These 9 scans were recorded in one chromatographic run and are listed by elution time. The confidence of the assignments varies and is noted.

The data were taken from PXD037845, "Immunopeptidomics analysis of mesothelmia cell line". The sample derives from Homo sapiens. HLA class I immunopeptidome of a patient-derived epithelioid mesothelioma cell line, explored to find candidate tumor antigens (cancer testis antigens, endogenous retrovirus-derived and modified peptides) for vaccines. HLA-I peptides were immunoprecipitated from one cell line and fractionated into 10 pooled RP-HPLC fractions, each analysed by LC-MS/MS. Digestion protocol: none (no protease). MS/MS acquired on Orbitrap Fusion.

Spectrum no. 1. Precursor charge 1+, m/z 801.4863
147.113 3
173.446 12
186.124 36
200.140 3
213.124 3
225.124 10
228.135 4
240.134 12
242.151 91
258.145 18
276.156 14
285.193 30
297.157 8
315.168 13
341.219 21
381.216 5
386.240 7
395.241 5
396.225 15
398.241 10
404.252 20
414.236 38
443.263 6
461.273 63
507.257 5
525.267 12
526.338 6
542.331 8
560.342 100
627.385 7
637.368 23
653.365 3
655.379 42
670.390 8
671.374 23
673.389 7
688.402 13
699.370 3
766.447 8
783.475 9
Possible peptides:
  IQVGKEK (90%)
Calculated monoisotopic mass: 800.4756 Da
Bond coverage: 6 of 6
Order taken from the database: none
Peak annotations:
147.113 3 y1+
173.446 12 unassigned
186.124 36 GK internal
200.140 3 QV-CO internal
213.124 3 unassigned
225.124 10 unassigned
228.135 4 QV internal
240.134 12 unassigned
242.151 91 b2+
258.145 18 y2-H2O+
276.156 14 y2+
285.193 30 VGK internal
297.157 8 GKE-H2O internal
315.168 13 GKE internal
341.219 21 b3+
381.216 5 b4-NH3+
386.240 7 y3-H2O+
395.241 5 unassigned
396.225 15 unassigned
398.241 10 b4+
404.252 20 y3+
414.236 38 VGKE internal
443.263 6 y4-H2O+
461.273 63 y4+
507.257 5 unassigned
525.267 12 unassigned
526.338 6 b5+
542.331 8 y5-H2O+
560.342 100 y5+
627.385 7 a6+
637.368 23 b6-H2O+
653.365 3 unassigned
655.379 42 b6+
670.390 8 y6-H2O+
671.374 23 y6-NH3+
673.389 7 unassigned
688.402 13 y6+
699.370 3 unassigned
766.447 8 unassigned
783.475 9 p-H2O+

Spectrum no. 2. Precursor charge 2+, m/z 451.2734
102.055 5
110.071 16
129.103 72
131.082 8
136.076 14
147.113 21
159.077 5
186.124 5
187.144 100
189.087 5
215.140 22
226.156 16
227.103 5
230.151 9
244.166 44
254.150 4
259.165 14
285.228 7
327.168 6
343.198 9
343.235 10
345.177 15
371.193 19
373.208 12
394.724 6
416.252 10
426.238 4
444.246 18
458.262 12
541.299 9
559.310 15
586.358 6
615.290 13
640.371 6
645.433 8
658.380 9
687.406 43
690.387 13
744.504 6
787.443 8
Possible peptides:
  TLTKDVPK (99%)
Calculated monoisotopic mass: 900.5280 Da
Bond coverage: 6 of 7
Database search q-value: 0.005
Species: Homo sapiens
Order taken from the database: T1-L2
Peak annotations:
102.055 5 unassigned
110.071 16 unassigned
129.103 72 y1-H2O+
131.082 8 unassigned
136.076 14 unassigned
147.113 21 y1+
159.077 5 unassigned
186.124 5 unassigned
187.144 100 a2+
189.087 5 unassigned
215.140 22 b2+
226.156 16 y2-H2O+
227.103 5 unassigned
230.151 9 TK internal
244.166 44 y2+
254.150 4 unassigned
259.165 14 unassigned
285.228 7 unassigned
327.168 6 TKD-H2O internal
343.198 9 KDV internal
343.235 10 y3+
345.177 15 TKD internal
371.193 19 unassigned
373.208 12 unassigned
394.724 6 unassigned
416.252 10 unassigned
426.238 4 unassigned
444.246 18 TKDV internal
458.262 12 y4+
541.299 9 b5-H2O+
559.310 15 b5+
586.358 6 y5+
615.290 13 unassigned
640.371 6 b6-H2O+
645.433 8 unassigned
658.380 9 b6+
687.406 43 y6+
690.387 13 unassigned
744.504 6 unassigned
787.443 8 unassigned

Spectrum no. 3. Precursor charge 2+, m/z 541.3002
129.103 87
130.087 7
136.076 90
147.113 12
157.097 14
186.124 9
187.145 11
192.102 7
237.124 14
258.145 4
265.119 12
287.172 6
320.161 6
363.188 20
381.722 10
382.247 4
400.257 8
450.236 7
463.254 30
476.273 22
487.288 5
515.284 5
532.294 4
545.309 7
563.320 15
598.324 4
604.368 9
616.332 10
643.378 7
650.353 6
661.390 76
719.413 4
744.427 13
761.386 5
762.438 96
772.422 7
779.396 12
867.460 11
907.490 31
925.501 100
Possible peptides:
  KKFSDISEK (75%)
  none of these (25%)
Peak annotations:
129.103 87 y1-H2O+
130.087 7 y1-NH3+
136.076 90 unassigned
147.113 12 y1+
157.097 14 unassigned
186.124 9 unassigned
187.145 11 unassigned
192.102 7 unassigned
237.124 14 unassigned
258.145 4 y2-H2O+
265.119 12 unassigned
287.172 6 unassigned
320.161 6 unassigned
363.188 20 y3+
381.722 10 unassigned
382.247 4 unassigned
400.257 8 unassigned
450.236 7 unassigned
463.254 30 unassigned
476.273 22 y4+
487.288 5 unassigned
515.284 5 unassigned
532.294 4 p-H2O++
545.309 7 unassigned
563.320 15 unassigned
598.324 4 unassigned
604.368 9 unassigned
616.332 10 unassigned
643.378 7 unassigned
650.353 6 unassigned
661.390 76 unassigned
719.413 4 b6+
744.427 13 unassigned
761.386 5 unassigned
762.438 96 unassigned
772.422 7 unassigned
779.396 12 unassigned
867.460 11 unassigned
907.490 31 unassigned
925.501 100 unassigned

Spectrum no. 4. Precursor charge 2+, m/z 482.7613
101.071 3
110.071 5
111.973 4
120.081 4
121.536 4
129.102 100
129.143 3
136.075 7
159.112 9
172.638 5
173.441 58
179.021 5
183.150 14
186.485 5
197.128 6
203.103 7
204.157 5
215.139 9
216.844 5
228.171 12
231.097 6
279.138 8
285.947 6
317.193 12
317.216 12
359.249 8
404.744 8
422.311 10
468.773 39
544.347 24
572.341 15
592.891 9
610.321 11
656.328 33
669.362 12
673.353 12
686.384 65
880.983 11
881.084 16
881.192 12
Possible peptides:
  KVSGSINM(+15.99)L (75%)
  none of these (25%)
Peak annotations:
101.071 3 unassigned
110.071 5 unassigned
111.973 4 unassigned
120.081 4 unassigned
121.536 4 unassigned
129.102 100 unassigned
129.143 3 unassigned
136.075 7 unassigned
159.112 9 unassigned
172.638 5 unassigned
173.441 58 unassigned
179.021 5 unassigned
183.150 14 unassigned
186.485 5 unassigned
197.128 6 unassigned
203.103 7 unassigned
204.157 5 unassigned
215.139 9 y2-CH4SO+
216.844 5 unassigned
228.171 12 b2+
231.097 6 unassigned
279.138 8 y2+
285.947 6 unassigned
317.193 12 unassigned
317.216 12 unassigned
359.249 8 unassigned
404.744 8 unassigned
422.311 10 unassigned
468.773 39 unassigned
544.347 24 a6+
572.341 15 b6+
592.891 9 unassigned
610.321 11 unassigned
656.328 33 unassigned
669.362 12 b7-NH3+
673.353 12 y7-CH4SO+
686.384 65 b7+
880.983 11 unassigned
881.084 16 unassigned
881.192 12 unassigned

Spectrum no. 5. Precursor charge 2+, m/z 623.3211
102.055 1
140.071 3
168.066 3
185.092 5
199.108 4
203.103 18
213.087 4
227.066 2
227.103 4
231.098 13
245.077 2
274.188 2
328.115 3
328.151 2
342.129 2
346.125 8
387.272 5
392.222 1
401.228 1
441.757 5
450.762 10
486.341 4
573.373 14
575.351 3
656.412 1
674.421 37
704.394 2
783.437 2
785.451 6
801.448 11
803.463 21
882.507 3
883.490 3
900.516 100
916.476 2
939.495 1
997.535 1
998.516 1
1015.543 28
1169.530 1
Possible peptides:
  TEDVGDERVLL (90%)
Calculated monoisotopic mass: 1244.6248 Da
Bond coverage: 3 of 10
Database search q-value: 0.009
Species: Homo sapiens
Order taken from the database: T1-E2, G5-L11
Peak annotations:
102.055 1 Imm-E
140.071 3 unassigned
168.066 3 unassigned
185.092 5 unassigned
199.108 4 unassigned
203.103 18 a2+
213.087 4 b2-H2O+
227.066 2 ED-H2O internal
227.103 4 unassigned
231.098 13 b2+
245.077 2 ED internal
274.188 2 unassigned
328.115 3 b3-H2O+
328.151 2 unassigned
342.129 2 unassigned
346.125 8 b3+
387.272 5 unassigned
392.222 1 y7-H2O++
401.228 1 y7++
441.757 5 y8-H2O++
450.762 10 y8++
486.341 4 unassigned
573.373 14 unassigned
575.351 3 unassigned
656.412 1 unassigned
674.421 37 unassigned
704.394 2 unassigned
783.437 2 y7-H2O+
785.451 6 unassigned
801.448 11 y7+
803.463 21 unassigned
882.507 3 y8-H2O+
883.490 3 y8-NH3+
900.516 100 y8+
916.476 2 unassigned
939.495 1 unassigned
997.535 1 y9-H2O+
998.516 1 y9-NH3+
1015.543 28 y9+
1169.530 1 unassigned

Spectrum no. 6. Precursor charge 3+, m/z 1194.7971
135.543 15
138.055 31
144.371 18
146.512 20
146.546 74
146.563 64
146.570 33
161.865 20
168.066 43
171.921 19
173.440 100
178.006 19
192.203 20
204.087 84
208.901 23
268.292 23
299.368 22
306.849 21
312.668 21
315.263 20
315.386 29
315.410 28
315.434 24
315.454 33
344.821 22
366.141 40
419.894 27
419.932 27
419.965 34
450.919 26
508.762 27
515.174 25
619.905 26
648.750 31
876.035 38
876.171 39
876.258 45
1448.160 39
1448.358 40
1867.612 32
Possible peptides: unknown

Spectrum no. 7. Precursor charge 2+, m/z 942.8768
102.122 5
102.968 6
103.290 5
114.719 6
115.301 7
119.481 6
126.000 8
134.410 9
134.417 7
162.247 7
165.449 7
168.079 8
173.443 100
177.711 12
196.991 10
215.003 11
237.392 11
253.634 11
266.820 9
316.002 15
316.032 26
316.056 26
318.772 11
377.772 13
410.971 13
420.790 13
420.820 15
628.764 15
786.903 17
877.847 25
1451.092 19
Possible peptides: none found

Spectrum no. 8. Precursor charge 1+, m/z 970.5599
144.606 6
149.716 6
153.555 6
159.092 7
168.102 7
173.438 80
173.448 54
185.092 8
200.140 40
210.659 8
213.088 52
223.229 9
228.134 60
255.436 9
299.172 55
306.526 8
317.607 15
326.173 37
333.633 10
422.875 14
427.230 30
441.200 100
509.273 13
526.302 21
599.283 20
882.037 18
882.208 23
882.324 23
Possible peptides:
  NIAQVLAEL (80%)
  none of these (20%)
Peak annotations:
144.606 6 unassigned
149.716 6 unassigned
153.555 6 unassigned
159.092 7 unassigned
168.102 7 unassigned
173.438 80 unassigned
173.448 54 unassigned
185.092 8 unassigned
200.140 40 a2+
210.659 8 unassigned
213.088 52 unassigned
223.229 9 unassigned
228.134 60 b2+
255.436 9 unassigned
299.172 55 b3+
306.526 8 unassigned
317.607 15 unassigned
326.173 37 unassigned
333.633 10 unassigned
422.875 14 unassigned
427.230 30 b4+
441.200 100 unassigned
509.273 13 b5-NH3+
526.302 21 b5+
599.283 20 unassigned
882.037 18 unassigned
882.208 23 unassigned
882.324 23 unassigned

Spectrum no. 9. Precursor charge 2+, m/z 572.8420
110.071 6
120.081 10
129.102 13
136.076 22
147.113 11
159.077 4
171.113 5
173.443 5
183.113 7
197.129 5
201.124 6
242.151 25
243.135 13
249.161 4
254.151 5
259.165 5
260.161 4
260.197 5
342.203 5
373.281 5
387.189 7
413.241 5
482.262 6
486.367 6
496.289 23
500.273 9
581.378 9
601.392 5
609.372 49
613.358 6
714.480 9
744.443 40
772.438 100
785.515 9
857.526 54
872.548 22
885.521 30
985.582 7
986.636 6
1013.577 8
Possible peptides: no confident match
Some peaks fit a peptide that may have been co-isolated: GTLSALDILIK, charge 2, m/z 572.35; its peaks: y1+ 147.11, b2+ 159.08, y2+ 260.20, y3+ 373.28, y4+ 486.37, y5+ 601.39, y6+ 714.48, y7+ 785.52, y8+ 872.55